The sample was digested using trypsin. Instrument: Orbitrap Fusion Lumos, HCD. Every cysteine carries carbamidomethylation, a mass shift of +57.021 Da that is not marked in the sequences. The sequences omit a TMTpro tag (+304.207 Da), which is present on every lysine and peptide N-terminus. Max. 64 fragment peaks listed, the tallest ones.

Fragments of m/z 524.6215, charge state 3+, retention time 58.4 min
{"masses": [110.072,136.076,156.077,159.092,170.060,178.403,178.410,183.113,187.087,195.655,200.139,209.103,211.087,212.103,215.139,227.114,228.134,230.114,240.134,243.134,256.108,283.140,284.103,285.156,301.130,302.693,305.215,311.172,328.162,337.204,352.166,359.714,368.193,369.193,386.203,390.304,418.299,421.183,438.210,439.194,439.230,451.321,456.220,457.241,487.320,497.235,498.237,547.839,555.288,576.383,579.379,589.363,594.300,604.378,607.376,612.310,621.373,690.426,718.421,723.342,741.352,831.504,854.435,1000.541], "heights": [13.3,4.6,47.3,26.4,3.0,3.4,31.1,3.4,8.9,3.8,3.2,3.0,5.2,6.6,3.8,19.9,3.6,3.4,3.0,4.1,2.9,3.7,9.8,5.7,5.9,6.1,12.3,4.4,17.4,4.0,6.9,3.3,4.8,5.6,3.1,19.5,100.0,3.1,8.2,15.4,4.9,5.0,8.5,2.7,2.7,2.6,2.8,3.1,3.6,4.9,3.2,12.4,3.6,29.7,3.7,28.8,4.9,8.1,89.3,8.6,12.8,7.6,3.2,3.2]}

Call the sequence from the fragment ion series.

From precursor m/z 524.6215 and charge 3+, the neutral mass comes to 1570.843 Da.

From the C-terminus, the y series, with water plus one proton (19.018) as its origin:
y1 156.077: +137.059 = H
y2 227.114: +71.037 = A
y3 328.162: +101.048 = T
y4 456.220: +128.058 = Q
y5 555.288: +99.068 = V
y6 612.310: +57.022 = G
y7 741.352: +129.042 = E
y8 854.435: +113.083 = L/I
Gap between the last y ion and the whole peptide (MH+): 717.41 = residues left unassigned

b series, reading in from the N-terminus, initial value a proton (1.007):
b1 418.299: +417.292 = L/I with the terminal +304.21
b2 604.378: +186.079 = W
b3 718.421: +114.043 = N
b4 831.504: +113.083 = L/I

Matched peptide: IWNLEGVQTAH. Calculated mass: 1570.843 Da. The ladders do not distinguish L from I.

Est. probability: 0.99
Ion assignments:
110.072 → imm H
156.077 → y1
159.092 → imm W
200.139 → int. NL-CO
209.103 → y2-H2O
212.103 → int. QT-H2O
215.139 → int. LE-CO
227.114 → y2
228.134 → int. NL
230.114 → int. QT
243.134 → int. LE
285.156 → int. GVQ
301.130 → int. WN
305.215 → tag ion
328.162 → y3
386.203 → int. GVQT
390.304 → a1
418.299 → b1
438.210 → y4-H2O
439.194 → y4-NH3
456.220 → y4
555.288 → y5
576.383 → a2
594.300 → y6-H2O
604.378 → b2
612.310 → y6
690.426 → a3
718.421 → b3
723.342 → y7-H2O
741.352 → y7
831.504 → b4
854.435 → y8
1000.541 → b6-NH3